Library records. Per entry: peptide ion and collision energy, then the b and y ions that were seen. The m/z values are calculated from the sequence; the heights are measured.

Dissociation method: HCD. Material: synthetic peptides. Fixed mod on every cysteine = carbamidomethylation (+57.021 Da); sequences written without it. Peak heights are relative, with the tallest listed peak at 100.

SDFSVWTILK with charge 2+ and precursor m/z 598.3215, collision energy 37
- mz[147.113] = 52 y1
- mz[203.066] = 100 b2
- mz[260.197] = 84 y2
- mz[330.708] = 1 y5^2
- mz[350.135] = 24 b3
- mz[373.281] = 47 y3
- mz[437.167] = 9 b4
- mz[474.329] = 70 y4
- mz[497.292] = 1 y8^2
- mz[536.235] = 2 b5
- mz[660.408] = 97 y5
- mz[722.314] = 1 b6
- mz[759.476] = 45 y6
- mz[823.362] = 1 b7
- mz[846.508] = 66 y7
- mz[993.577] = 18 y8
- mz[1108.604] = 3 y9

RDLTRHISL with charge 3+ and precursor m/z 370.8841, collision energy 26
- mz[110.071] = 6 immonium H
- mz[132.102] = 17 y1
- mz[219.134] = 23 y2
- mz[272.135] = 5 b2
- mz[321.688] = 12 b5^2
- mz[332.218] = 1 y3
- mz[385.219] = 1 b3
- mz[390.217] = 100 b6^2
- mz[420.259] = 2 y7^2
- mz[446.759] = 35 b7^2
- mz[469.277] = 1 y4
- mz[486.267] = 1 b4
- mz[490.275] = 39 b8^2
- mz[642.368] = 9 b5
- mz[726.426] = 1 y6
- mz[779.427] = 1 b6

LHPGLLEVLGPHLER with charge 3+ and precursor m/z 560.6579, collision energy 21
- mz[175.119] = 1 y1
- mz[251.150] = 42 b2
- mz[304.162] = 1 y2
- mz[326.182] = 1 y5^2
- mz[348.203] = 1 b3
- mz[354.693] = 1 y6^2
- mz[380.721] = 1 b7^2
- mz[405.224] = 1 b4
- mz[411.235] = 1 y7^2
- mz[417.246] = 1 y3
- mz[430.255] = 1 b8^2
- mz[460.769] = 1 y8^2
- mz[486.797] = 1 b9^2
- mz[515.308] = 1 b10^2
- mz[518.309] = 1 b5
- mz[525.291] = 1 y9^2
- mz[581.833] = 1 y10^2
- mz[631.393] = 1 b6
- mz[632.364] = 1 b12^2
- mz[638.375] = 1 y11^2
- mz[651.357] = 2 y5
- mz[666.885] = 1 y12^2
- mz[708.379] = 5 y6
- mz[715.412] = 100 y13^2
- mz[753.427] = 1 b14^2
- mz[760.435] = 1 b7
- mz[783.941] = 1 y14^2
- mz[821.463] = 1 y7
- mz[859.504] = 1 b8
- mz[920.531] = 1 y8
- mz[972.588] = 1 b9
- mz[1029.609] = 1 b10
- mz[1049.574] = 1 y9
- mz[1162.658] = 1 y10

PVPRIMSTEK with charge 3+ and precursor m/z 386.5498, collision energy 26
- mz[147.113] = 12 y1
- mz[197.128] = 12 b2
- mz[276.155] = 1 y2
- mz[432.734] = 1 y7^2
- mz[464.235] = 1 y4
- mz[481.260] = 100 y8^2
- mz[530.795] = 16 y9^2